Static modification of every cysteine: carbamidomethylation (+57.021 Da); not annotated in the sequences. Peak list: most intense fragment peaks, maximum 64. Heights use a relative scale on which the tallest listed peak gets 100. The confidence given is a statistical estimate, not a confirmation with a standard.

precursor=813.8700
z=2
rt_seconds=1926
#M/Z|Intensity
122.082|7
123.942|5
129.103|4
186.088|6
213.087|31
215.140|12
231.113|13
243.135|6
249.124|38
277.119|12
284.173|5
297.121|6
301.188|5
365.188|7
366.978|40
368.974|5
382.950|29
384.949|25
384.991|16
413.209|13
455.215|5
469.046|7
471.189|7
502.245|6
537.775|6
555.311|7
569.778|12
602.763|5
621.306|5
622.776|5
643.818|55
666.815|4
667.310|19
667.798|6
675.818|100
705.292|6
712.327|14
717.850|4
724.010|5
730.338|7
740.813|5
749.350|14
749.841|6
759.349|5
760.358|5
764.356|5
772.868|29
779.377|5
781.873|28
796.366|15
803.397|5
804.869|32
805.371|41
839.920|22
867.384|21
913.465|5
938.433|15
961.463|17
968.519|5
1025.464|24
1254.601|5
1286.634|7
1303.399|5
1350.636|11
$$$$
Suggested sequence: EFPDLSAHNNHM(+15.99)AK
Estimated confidence: near certain, 99%
Modified residues: oxidation on M12
Monoisotopic mass: 1625.7256 Da
Error: -0.1 ppm
Bond coverage: 11 of 13
From protein: Creatine kinase B-type (CKB, P12277)
Measured neutral mass: 1625.725 Da
Order not shown by the fragments: P3-D4
Peak labels:
- y3+, 365.188
- y4+, 502.245
- y6+, 730.338
- y7+, 867.384
- y8+, 938.433
- y9+, 1025.464
- y10++, 569.778
- y12+, 1350.636
- y12++, 675.818
- y13++, 749.350
- b2+, 277.119
- b7+, 760.358
- b12++, 705.292
- b13++, 740.813
- y1-H2O+, 129.103
- y3-CH4SO+, 301.188
- y7-CH4SO+, 803.397
- y9-CH4SO+, 961.463
- y10-CH4SO++, 537.775
- y12-CH4SO+, 1286.634
- y12-CH4SO++, 643.818
- y12-H2O++, 666.815
- y12-NH3++, 667.310
- b4-H2O+, 471.189
- b11-H2O++, 622.776
- a2+, 249.124
- prec-CH4SO++, 781.873
- prec-H2O++, 804.869
- prec-NH3++, 805.371
- internal PD, 213.087
- internal PDLSAH, 621.306

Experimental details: The sample was sourced from Homo sapiens. The spectra were recorded with HCD fragmentation.